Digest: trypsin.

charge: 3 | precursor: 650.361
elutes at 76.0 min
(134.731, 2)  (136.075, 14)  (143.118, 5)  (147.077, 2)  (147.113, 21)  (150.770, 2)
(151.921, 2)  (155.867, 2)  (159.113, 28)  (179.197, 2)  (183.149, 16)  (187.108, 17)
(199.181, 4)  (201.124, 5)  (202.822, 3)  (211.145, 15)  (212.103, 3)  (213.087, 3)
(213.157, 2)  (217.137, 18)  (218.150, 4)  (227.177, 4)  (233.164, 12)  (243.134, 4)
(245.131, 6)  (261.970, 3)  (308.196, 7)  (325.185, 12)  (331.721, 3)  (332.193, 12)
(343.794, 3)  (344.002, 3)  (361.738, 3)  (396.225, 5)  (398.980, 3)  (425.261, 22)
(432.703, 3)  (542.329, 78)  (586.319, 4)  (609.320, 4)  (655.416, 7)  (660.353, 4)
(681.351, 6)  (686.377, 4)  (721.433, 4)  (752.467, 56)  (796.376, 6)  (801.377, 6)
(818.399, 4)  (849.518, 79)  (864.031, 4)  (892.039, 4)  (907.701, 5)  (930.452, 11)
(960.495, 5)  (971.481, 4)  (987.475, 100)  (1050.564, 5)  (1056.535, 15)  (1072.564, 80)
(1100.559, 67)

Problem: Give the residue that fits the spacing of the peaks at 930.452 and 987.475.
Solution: The gap amounts to 57.023; the matching residue is glycine (G) at residue mass 57.021.

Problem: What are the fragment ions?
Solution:
987.475: b9
1072.564: a10
849.518: y8
542.329: y5
1100.559: b10
752.467: y7
159.113: a2
425.261: y8^2
147.113: y1
187.108: b2
183.149: internal IP-CO
211.145: internal IP
325.185: internal PLN
332.193: y3
930.452: b8
308.196: internal IPP
655.416: y6
396.225: internal PLNA
201.124: y2-NH3
218.150: y2
243.134: internal LE

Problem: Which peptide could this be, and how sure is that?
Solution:
1) SVLERESEGIPPLPLNAK (99%)

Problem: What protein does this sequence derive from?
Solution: Aconitate hydratase B (B0X64_06785, A0A4Y4XJ98, Helicobacter pylori), residues 12 to 29; the same sequence is also encoded elsewhere (other genes: 2).